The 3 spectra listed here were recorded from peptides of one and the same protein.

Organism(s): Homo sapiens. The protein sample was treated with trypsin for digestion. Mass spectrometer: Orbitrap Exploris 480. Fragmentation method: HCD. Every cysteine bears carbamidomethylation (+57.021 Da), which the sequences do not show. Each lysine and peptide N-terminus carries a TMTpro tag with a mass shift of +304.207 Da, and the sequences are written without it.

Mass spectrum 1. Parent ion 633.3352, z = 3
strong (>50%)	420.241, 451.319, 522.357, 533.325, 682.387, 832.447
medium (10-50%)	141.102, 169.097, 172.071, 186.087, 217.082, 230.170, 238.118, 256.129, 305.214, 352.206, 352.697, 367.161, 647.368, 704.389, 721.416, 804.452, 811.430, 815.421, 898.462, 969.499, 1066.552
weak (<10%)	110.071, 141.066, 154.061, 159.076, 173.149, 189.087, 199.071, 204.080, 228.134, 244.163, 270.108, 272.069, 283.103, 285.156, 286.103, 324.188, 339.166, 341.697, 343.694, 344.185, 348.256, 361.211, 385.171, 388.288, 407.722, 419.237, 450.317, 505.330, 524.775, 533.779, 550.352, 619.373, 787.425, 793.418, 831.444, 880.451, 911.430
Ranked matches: {"DINGQPASECAK": "99%"}
What each peak is: internal-AS-H2O 141.066, internal-PA-CO 141.102, internal-AS 159.076, internal-PA 169.097, internal-NG 172.071, internal-GQ 186.087, internal-SE-CO 189.087, internal-SE-H2O 199.071, internal-SE 217.082, internal-IN 228.134, internal-PAS-H2O 238.118, internal-PAS 256.129, internal-ING 285.156, intact tag 305.214, y3^2+ 341.697, internal-PASE 385.171, b1 420.241, y1 451.319, a2 505.330, y2 522.357, y7-H2O^2+ 524.775, b2 533.325, y7^2+ 533.779, a3 619.373, b3 647.368, y3 682.387, b4 704.389, y4-H2O 793.418, a5 804.452, y4 811.430, b5-NH3 815.421, b5 832.447, y5-H2O 880.451, y5 898.462, y6 969.499, y7 1066.552

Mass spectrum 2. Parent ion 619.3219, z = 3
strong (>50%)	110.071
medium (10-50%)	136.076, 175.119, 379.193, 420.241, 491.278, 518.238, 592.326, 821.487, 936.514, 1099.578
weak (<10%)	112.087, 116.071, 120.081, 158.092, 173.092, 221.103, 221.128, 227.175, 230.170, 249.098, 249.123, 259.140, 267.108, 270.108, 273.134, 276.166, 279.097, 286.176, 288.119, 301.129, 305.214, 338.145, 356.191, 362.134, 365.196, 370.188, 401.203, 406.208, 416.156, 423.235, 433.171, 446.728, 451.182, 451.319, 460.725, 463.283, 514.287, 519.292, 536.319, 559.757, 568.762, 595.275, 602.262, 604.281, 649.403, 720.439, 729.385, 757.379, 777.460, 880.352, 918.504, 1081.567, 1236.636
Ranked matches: {"DAEHYDTAILFTR": "99%"}
What each peak is: imm(H) 110.071, imm(R-NH3) 112.087, imm(F) 120.081, imm(Y) 136.076, y1-NH3 158.092, internal-TA 173.092, y1 175.119, internal-FT-CO 221.128, internal-IL 227.175, internal-EH-H2O 249.098, internal-FT 249.123, y2-NH3 259.140, internal-EH 267.108, internal-DTA-H2O 270.108, internal-HY-CO 273.134, y2 276.166, internal-YD 279.097, internal-TAI 286.176, internal-DTA 288.119, internal-HY 301.129, intact tag 305.214, internal-AEH 338.145, b4-H2O^2+ 370.188, b4^2+ 379.193, internal-DTAI 401.203, y3-NH3 406.208, internal-HYD 416.156, b1 420.241, y3 423.235, internal-YDTA 451.182, b5^2+ 460.725, a2 463.283, b2 491.278, b6^2+ 518.238, y4-NH3 519.292, y4 536.319, b7-H2O^2+ 559.757, b7^2+ 568.762, a3 592.326, b8-H2O^2+ 595.275, b8^2+ 604.281, y5 649.403, y6 720.439, a4 729.385, b4 757.379, y7 821.487, y8-H2O 918.504, y8 936.514, y9-H2O 1081.567, y9 1099.578, y10 1236.636

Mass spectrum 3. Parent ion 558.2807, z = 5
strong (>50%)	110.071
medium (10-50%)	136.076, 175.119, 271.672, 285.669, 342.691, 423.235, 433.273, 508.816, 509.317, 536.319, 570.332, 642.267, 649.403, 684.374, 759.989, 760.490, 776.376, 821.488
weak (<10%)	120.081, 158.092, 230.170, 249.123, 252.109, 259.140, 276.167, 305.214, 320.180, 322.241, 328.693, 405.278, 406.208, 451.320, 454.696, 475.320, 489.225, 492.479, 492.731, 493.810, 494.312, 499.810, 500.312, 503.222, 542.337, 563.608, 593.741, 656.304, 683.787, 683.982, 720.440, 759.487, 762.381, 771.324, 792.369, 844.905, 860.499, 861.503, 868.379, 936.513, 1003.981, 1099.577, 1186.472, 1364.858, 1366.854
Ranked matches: {"QHNPPSDRDAEHYDTAILFTR": "99%"}
What each peak is: imm(H) 110.071, imm(F) 120.081, imm(Y) 136.076, y1-NH3 158.092, y1 175.119, internal-FT 249.123, internal-HN 252.109, y2-NH3 259.140, y2 276.167, b2^2+ 285.669, intact tag 305.214, b3^2+ 342.691, a1 405.278, y3-NH3 406.208, y3 423.235, b1 433.273, y4 536.319, a2 542.337, b12^3+ 563.608, b2 570.332, y5 649.403, b14^3+ 656.304, b3 684.374, y6 720.440, b11^2+ 776.376, y7 821.488, b12^2+ 844.905, y8 936.513, y17^2+ 1003.981, y9 1099.577

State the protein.
A disintegrin and metalloproteinase with thrombospondin motifs 1 (ADAMTS1, Q9UHI8).

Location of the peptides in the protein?
QHNPPSDRDAEHYDTAILFTR (338-358), DAEHYDTAILFTR (346-358), DINGQPASECAK (883-894).

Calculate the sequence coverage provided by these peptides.
33 of 967 residues (3%).